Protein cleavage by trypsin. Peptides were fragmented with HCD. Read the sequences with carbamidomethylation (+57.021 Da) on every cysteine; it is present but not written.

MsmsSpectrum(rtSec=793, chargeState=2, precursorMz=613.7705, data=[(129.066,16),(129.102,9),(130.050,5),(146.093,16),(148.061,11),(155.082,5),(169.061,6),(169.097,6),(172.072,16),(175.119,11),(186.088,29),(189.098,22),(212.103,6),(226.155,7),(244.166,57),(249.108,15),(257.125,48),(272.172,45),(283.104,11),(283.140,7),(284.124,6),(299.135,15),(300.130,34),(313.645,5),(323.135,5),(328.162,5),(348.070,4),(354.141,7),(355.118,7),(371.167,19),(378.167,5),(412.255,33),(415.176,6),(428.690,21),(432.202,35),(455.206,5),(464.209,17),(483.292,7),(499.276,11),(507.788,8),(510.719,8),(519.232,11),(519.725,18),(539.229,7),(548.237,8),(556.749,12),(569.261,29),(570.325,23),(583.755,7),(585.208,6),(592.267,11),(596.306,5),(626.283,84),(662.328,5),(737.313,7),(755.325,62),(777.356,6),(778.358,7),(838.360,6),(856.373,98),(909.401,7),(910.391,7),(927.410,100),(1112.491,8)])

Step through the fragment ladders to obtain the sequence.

With m/z 613.7705 and charge 2+, the precursor has a neutral mass of 1225.526 Da.

From a start of water plus a proton (19.018), the y ions read from the C-terminal end:
y1 175.119: +156.101 = R
y2 272.172: +97.053 = P
y3 432.202: +160.030 = C(+57.02)
y4 569.261: +137.059 = H
y5 626.283: +57.022 = G
y6 755.325: +129.042 = E
y7 856.373: +101.048 = T
y8 927.410: +71.037 = A
y10 1112.491: +185.081 = tentatively A + N, or G + Q, order unknown
Delta (MH+ - last y): 114.04 = possibly N, or G + G

The b-ion series, read from the N-terminus, with a start of 1.007 (one proton):
b2 172.072: +171.065 = tentatively G + N, order unknown
b3 300.130: +128.058 = Q
b4 371.167: +71.037 = A

Across the two ladders, b 172.072 to the complement of y 1112.491: 57.02 = G

Reading, N- to C-terminus: {114.04}GQATEGHCPR (unresolved stretches are given as masses).

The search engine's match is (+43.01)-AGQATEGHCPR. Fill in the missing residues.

(+43.01)-A accounts for the 114.04 gap (calc. 114.043).
The whole peptide comes to 1225.526 Da, against 1225.526 measured.

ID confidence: 99%
Peak annotations:
172.072 → b2
175.119 → y1
186.088 → int. GQ
257.125 → int. GQA
272.172 → y2
283.104 → b3-NH3
300.130 → b3
313.645 → y5^2
354.141 → b4-NH3
355.118 → int. GHC
371.167 → b4
378.167 → y6^2
415.176 → y3-NH3
428.690 → y7^2
432.202 → y3
455.206 → y8-H2O^2
464.209 → y8^2
519.232 → y9-H2O^2
519.725 → y9-NH3^2
548.237 → y10-NH3^2
556.749 → y10^2
569.261 → y4
626.283 → y5
737.313 → y6-H2O
755.325 → y6
838.360 → y7-H2O
856.373 → y7
909.401 → y8-H2O
910.391 → y8-NH3
927.410 → y8
1112.491 → y10